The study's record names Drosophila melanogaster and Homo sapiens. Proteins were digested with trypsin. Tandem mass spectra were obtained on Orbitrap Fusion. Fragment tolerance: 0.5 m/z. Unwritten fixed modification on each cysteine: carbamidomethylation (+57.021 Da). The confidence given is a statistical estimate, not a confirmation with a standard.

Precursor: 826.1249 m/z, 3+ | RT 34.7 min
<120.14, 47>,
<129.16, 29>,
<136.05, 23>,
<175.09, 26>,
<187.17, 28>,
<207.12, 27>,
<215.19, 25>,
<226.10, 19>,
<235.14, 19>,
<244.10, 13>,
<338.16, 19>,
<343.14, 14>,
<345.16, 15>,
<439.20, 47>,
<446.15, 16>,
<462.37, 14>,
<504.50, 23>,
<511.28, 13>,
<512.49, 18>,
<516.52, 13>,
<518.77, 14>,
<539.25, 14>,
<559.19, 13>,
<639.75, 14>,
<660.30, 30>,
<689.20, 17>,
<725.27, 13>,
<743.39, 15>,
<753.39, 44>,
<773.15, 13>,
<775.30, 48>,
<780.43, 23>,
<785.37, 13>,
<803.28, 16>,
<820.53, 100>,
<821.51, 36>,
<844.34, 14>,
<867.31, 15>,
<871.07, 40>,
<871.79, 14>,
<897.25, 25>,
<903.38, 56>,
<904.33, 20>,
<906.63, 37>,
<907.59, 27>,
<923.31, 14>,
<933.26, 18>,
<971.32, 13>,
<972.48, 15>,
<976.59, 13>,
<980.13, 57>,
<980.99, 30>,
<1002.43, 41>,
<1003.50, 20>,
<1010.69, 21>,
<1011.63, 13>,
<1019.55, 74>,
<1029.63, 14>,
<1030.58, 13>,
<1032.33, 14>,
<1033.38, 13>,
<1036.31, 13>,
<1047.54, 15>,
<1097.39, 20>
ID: (-17.03)-QIITPQANKPVMGIVQDTLTAVR 0.99
Elemental formula: C109H186N30O33S
Backbone bonds with an ion: 11 of 22
Fragment assignments: 175.09 y1, 345.16 y3, 446.15 y4, 559.19 y5, 660.30 y6, 775.30 y7, 903.38 y8, 1002.43 y9, 906.63 y17^2+, 1019.55 y19^2+, 338.16 b3, 439.20 b4, 207.12 b2-H2O, 904.33 y8 M+1, 1003.50 y9 M+1